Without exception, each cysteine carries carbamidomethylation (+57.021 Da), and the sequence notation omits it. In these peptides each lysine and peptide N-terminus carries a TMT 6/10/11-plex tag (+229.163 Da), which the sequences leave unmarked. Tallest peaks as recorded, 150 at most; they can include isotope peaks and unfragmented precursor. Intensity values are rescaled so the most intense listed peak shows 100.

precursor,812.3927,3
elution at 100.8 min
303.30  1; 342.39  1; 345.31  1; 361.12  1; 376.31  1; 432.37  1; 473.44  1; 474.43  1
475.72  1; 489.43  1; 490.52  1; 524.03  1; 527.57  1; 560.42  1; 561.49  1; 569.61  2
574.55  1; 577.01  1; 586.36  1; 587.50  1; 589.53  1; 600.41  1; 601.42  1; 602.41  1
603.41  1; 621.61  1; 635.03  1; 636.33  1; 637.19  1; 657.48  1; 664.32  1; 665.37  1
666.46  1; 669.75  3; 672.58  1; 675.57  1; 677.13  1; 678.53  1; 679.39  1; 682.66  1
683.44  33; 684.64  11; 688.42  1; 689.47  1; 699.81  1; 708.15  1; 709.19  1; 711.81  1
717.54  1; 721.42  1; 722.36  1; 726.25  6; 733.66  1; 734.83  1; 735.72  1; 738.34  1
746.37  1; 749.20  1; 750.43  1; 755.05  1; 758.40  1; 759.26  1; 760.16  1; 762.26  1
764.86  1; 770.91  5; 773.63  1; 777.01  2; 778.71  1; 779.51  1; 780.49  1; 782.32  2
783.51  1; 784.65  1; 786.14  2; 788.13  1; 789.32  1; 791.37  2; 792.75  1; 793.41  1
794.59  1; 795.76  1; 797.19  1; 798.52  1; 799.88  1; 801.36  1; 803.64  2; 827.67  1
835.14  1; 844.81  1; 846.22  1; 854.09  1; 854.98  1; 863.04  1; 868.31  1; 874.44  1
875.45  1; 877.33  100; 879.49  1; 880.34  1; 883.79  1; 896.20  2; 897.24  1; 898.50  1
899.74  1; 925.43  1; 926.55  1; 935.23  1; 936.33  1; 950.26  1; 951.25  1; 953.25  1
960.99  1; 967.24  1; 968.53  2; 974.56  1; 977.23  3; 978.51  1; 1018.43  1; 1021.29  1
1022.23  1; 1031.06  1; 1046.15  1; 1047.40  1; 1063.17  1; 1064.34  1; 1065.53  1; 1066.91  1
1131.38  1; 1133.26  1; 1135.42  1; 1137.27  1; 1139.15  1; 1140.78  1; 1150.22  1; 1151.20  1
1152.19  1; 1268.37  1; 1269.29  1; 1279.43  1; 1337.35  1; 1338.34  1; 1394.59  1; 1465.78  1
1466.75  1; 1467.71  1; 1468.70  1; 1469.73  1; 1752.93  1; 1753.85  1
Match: EM[Oxidation]SADVVCMSLANVPPGEQR
ID confidence: moderate
Close rivals: EMSADVVCM[Oxidation]SLANVPPGEQR (very low)
Too few site-determining ions to place the modification firmly.
Source protein: Splicing factor 3B subunit 3 (SF3B3, Q15393)
Location: 582-601
Peak assignments (best match): 877.33 b14 2+ or y16-H2O 2+, 977.23 b7

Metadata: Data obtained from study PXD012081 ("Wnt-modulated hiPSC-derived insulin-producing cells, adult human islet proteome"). Species of origin: Homo sapiens. Sample details: run type: fraction series; material: hiPSC-derived pancreatic endocrine cells and adult pancreatic islets (mixed in TMT pool); extract: basic pH reversed-phase peptide fraction. Peptides were generated by digestion with trypsin. Instrument: Orbitrap Fusion, CID. Fragments were measured at unit resolution, so match them within 0.5 m/z.